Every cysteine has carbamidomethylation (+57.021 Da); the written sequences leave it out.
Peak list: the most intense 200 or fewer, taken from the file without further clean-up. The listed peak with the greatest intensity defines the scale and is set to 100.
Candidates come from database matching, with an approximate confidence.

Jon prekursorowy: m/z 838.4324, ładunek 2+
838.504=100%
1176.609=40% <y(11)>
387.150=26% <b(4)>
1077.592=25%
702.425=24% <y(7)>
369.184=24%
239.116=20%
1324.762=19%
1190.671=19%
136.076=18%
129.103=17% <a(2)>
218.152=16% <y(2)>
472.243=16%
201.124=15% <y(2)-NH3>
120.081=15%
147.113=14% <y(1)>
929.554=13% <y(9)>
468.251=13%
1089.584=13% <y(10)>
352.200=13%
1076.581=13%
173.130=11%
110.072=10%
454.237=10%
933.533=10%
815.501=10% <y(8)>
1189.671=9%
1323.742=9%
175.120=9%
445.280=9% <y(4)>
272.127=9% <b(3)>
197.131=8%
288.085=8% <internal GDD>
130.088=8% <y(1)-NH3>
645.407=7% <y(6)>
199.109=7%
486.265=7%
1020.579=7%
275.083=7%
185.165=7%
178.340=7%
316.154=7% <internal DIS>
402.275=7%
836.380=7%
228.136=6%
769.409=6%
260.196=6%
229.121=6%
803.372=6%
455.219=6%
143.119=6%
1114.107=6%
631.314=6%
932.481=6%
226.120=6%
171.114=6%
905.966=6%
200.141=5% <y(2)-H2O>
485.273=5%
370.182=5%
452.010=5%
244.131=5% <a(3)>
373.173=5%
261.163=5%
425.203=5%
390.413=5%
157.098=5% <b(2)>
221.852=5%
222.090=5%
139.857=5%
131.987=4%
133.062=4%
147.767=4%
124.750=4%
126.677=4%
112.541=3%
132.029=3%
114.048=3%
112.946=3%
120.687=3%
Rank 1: VGDDISCNLGSLNIAK - 0.90
Modified residues: only the fixed ones
Elemental formula: C69H118N20O26S
Precursor error: +15.2 ppm
Cleavages seen: 12 of 15
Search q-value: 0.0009
Neutral mass: 1674.850 Da

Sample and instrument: Protease used: trypsin. The mass spectrometer used was Orbitrap Fusion Lumos, with HCD as the fragmentation method.